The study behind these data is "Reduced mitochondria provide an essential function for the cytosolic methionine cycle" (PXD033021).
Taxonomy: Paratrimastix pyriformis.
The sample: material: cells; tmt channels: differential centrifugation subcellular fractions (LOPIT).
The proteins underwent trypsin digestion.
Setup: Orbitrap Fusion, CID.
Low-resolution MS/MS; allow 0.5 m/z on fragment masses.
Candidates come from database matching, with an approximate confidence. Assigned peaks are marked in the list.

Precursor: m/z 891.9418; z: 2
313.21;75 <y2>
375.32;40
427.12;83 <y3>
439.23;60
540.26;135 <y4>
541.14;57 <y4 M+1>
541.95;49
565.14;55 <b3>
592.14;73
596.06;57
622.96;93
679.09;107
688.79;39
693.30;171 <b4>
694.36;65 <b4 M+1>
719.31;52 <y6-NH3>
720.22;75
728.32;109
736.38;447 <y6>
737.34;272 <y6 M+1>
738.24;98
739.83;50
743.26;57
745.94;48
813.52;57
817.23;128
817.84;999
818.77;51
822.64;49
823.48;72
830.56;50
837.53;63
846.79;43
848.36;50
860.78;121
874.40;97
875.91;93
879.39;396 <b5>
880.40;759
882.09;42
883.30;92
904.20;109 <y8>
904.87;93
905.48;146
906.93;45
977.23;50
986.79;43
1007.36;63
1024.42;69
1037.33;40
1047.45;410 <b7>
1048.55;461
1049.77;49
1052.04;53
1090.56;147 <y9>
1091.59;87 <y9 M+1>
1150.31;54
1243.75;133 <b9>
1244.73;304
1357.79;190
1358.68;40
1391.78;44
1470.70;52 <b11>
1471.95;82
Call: (+229.16)-YGDQWPAPVLNYM (prob. 0.99)
Chemical formula: C81[13C]4H120N17[15N]O22S
Precursor error: +2.3 ppm
Explained intensity: 33%
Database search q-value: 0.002
Species: Paratrimastix pyriformis
Observed mass: 1781.869 Da
Peptide ends: one end was not made by the enzyme